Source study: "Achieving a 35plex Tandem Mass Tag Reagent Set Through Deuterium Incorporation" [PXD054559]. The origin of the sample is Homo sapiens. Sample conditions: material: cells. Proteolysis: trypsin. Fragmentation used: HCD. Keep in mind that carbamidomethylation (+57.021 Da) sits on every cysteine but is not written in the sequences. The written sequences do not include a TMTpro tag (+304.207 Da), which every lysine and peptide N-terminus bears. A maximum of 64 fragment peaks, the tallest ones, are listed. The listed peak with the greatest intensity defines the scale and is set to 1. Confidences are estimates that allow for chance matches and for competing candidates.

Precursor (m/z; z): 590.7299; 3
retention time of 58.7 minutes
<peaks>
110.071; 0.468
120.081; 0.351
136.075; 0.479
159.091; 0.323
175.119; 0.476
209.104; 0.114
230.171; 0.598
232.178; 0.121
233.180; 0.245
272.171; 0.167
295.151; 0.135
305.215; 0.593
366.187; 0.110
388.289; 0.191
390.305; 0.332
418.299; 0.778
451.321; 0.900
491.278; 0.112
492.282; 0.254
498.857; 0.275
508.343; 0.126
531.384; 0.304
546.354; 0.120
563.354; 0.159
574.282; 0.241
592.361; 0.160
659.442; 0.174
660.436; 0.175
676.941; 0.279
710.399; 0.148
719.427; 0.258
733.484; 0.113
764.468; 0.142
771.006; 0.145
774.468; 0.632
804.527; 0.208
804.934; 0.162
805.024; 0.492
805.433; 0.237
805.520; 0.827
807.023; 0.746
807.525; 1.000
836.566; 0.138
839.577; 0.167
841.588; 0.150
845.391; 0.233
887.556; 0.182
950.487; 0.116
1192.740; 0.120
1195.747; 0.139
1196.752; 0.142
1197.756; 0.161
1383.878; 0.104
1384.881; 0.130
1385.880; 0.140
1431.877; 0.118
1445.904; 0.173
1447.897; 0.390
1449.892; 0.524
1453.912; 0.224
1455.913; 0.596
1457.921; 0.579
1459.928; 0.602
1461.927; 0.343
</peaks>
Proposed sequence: IIQDLKK
P(correct): 55%
Close rivals: LLQDLKK, 35%; ILQDLKK, 5%
Observed mass: 1769.168 Da
Peak assignments for the leading candidate: [(305.215, "whole tag"), (390.305, "a1"), (418.299, "b1"), (451.321, "y1"), (498.857, "y3++"), (531.384, "b2"), (659.442, "b3"), (660.436, "b6++"), (676.941, "y6++"), (774.468, "b4"), (887.556, "b5")]